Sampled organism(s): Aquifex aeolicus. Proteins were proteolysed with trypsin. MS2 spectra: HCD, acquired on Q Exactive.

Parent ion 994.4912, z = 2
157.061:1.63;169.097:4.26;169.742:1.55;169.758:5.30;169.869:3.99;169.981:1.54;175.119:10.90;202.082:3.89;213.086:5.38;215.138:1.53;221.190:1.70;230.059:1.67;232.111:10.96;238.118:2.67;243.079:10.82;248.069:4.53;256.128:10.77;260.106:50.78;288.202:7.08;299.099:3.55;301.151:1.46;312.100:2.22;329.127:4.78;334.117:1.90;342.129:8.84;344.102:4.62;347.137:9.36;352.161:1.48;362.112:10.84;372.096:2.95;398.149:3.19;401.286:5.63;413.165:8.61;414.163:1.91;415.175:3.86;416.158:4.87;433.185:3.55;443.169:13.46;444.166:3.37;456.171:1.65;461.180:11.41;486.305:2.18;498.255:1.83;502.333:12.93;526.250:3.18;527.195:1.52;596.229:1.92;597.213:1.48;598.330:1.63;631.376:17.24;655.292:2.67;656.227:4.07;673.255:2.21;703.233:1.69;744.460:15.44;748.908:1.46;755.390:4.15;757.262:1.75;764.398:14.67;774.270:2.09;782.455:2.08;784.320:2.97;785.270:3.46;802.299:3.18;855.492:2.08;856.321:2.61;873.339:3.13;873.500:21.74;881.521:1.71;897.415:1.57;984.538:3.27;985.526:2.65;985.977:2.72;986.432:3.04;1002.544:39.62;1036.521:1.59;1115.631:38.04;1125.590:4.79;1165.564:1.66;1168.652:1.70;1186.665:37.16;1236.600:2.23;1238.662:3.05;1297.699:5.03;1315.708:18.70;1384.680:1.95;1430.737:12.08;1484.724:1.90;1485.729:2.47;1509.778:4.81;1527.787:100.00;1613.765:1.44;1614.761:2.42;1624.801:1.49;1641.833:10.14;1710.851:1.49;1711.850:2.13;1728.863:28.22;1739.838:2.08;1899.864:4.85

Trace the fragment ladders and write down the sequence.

Precursor neutral mass is 1986.968 Da (m/z 994.4912, charge state 2+).

y ions in order from the C-terminus, measured from water plus a proton (19.018):
y1 175.119: +156.101 = R
y2 288.202: +113.083 = L/I
y3 401.286: +113.084 = L/I
y4 502.333: +101.047 = T
y5 631.376: +129.043 = E
y6 744.460: +113.084 = L/I
y7 873.500: +129.040 = E
y8 1002.544: +129.044 = E
y9 1115.631: +113.087 = L/I
y10 1186.665: +71.034 = A
y11 1315.708: +129.043 = E
y12 1430.737: +115.029 = D
y13 1527.787: +97.050 = P
y14 1641.833: +114.046 = N
y15 1728.863: +87.030 = S
How far from the last y ion to MH+? 259.11 = tentatively C(+57.02) + V, or M + Q, order unknown

The b ladder begins at 1.007 (a proton) and is read from the N-terminus:
b2 260.106: +259.099 = tentatively C(+57.02) + V, or M + Q, order unknown
b3 347.137: +87.031 = S
b4 461.180: +114.043 = N
b6 673.255: +212.075 = tentatively D + P, order unknown
b7 802.299: +129.044 = E
b8 873.339: +71.040 = A
b9 986.432: +113.093 = L/I

So far the sequence reads (259.099 Da)SNPDEALEELETLLR, with masses in place of the unread parts. L is written for L/I.

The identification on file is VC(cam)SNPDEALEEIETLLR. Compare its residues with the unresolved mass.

VC(cam) weighs 259.099, for the gap of 259.099.
Whole peptide: calculated 1986.957 Da, measured 1986.968.

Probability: 90%
Assignments:
ion	m/z
y(1)	175.12
internal SN	202.08
internal PD	213.09
internal TL	215.14
internal C(cam)S-H2O	230.06
a(2)	232.11
internal C(cam)S	248.07
b(2)	260.11
y(2)	288.20
b(3)-H2O	329.13
internal PDE	342.13
internal C(cam)SN-H2O	344.10
b(3)	347.14
internal C(cam)SN	362.11
y(3)	401.29
internal PDEA	413.17
internal SNPD	414.16
a(4)	433.19
b(4)-H2O	443.17
internal NPDE	456.17
b(4)	461.18
y(4)	502.33
internal PDEAL	526.25
y(5)	631.38
internal PDEALE	655.29
b(6)-NH3	656.23
b(6)	673.26
y(6)	744.46
y(13)-H2O 2+	755.39
y(13) 2+	764.40
b(7)-NH3	785.27
b(7)	802.30
y(7)-H2O	855.49
b(8)	873.34
y(7)	873.50
y(8)-H2O	984.54
y(8)-NH3	985.53
precursor-NH3 2+	985.98
b(9)	986.43
y(8)	1002.54
y(9)	1115.63
y(10)-H2O	1168.65
y(10)	1186.67
y(11)-H2O	1297.70
y(11)	1315.71
y(12)	1430.74
y(13)-H2O	1509.78
y(13)	1527.79
y(14)-NH3	1624.80
y(14)	1641.83
y(15)-H2O	1710.85
y(15)-NH3	1711.85
y(15)	1728.86